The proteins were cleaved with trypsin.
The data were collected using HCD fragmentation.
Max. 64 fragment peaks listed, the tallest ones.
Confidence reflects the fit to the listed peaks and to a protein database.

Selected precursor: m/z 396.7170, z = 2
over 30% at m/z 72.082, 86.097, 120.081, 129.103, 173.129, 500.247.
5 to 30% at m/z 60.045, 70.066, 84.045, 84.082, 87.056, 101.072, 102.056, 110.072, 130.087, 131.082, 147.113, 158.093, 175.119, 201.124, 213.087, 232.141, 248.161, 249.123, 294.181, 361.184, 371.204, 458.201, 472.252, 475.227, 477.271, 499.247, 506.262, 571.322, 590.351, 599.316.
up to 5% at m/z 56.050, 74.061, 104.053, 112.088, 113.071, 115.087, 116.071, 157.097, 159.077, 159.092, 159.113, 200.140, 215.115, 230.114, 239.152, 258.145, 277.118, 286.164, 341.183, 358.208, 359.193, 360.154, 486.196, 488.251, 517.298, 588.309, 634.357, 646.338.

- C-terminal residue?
  Lysine, symbol K.

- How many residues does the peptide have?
  It has 7 residues.

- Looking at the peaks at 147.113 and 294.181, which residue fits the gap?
  Peak-to-peak difference 147.068; matches phenylalanine (F), residue mass 147.068.

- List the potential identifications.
  1. SAKPDFK (confidence 90%)

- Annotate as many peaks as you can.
  60.045	a1+
70.066	Imm-P
84.082	Imm-K-NH3
120.081	Imm-F
129.103	y1-H2O+
130.087	y1-NH3+
131.082	a2+
147.113	y1+
159.077	b2+
294.181	y2+
341.183	int KPD
360.154	int PDF
488.251	y4-H2O+
499.247	b5+
506.262	y4+
634.357	y5+

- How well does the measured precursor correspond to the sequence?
  Calculated m/z: 396.7162; error: +2.1 ppm.

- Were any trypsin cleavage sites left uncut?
  Zero.

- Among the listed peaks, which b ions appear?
  b2 and b5.